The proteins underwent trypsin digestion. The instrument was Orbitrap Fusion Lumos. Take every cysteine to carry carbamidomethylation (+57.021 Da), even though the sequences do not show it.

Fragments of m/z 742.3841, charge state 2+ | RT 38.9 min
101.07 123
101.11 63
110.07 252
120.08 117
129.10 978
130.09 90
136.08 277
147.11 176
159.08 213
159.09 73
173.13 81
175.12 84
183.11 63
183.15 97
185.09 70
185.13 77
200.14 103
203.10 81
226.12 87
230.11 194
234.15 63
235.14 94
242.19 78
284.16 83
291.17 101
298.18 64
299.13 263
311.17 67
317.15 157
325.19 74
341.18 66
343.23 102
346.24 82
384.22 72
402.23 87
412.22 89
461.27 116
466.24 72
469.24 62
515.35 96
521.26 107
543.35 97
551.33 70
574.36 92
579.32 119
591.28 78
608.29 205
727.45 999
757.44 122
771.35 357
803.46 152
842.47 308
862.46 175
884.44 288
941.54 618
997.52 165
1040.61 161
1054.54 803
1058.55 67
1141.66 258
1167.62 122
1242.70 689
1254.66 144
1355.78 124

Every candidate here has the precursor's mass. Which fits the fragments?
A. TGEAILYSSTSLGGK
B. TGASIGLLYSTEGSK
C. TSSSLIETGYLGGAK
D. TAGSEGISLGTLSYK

B. Per candidate, the matched b and y ions number 4 for A, 14 for B, 1 for C and 5 for D.

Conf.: near certain, 99%
Fragment annotation: [(101.11, "Imm-K"), (129.10, "y1-H2O"), (130.09, "y1-NH3"), (136.08, "Imm-Y"), (147.11, "y1"), (159.08, "b2"), (230.11, "b3"), (234.15, "y2"), (291.17, "y3"), (299.13, "b4-H2O"), (317.15, "b4"), (412.22, "b5-H2O"), (469.24, "b6-H2O"), (521.26, "y5"), (608.29, "y6"), (771.35, "y7"), (884.44, "y8"), (997.52, "y9"), (1054.54, "y10"), (1167.62, "y11"), (1254.66, "y12")]